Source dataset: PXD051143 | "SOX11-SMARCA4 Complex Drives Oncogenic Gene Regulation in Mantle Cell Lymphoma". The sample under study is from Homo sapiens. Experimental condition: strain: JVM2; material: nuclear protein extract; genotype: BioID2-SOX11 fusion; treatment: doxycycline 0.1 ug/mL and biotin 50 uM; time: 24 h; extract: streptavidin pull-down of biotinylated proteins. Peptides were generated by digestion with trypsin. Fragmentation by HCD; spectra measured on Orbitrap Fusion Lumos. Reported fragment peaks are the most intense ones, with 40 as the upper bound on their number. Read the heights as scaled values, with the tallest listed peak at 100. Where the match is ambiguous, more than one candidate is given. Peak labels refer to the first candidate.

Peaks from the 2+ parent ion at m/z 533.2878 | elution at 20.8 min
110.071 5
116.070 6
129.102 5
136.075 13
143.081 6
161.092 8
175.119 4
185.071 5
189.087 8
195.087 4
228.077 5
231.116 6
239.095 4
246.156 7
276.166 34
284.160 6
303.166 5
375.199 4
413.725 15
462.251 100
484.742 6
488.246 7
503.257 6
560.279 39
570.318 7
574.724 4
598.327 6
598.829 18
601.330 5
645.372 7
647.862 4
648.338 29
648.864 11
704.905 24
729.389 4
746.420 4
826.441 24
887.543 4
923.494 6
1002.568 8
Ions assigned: 175.119 y1 +R, 276.166 y2 +T, 488.246 y4 +PD, 601.330 y5 +I, 729.389 y6 +Q, 826.441 y7 +P, 413.725 y7(2+), 923.494 y8 +P, 462.251 y8(2+), 143.081 b2 +AA, 648.338 internal PPQIPD
Peptide call: AAPPQIPDTR [firm]
Molecular formula: C46H76N14O15
Theoretical neutral mass: 1064.5615 Da
Error: -0.4 ppm
Matched intensity: 50%
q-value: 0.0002
Protein: Chromatin modification-related protein MEAF6 (MEAF6, Q9HAF1)
Protein positions: 7-16
Protein's organism: Homo sapiens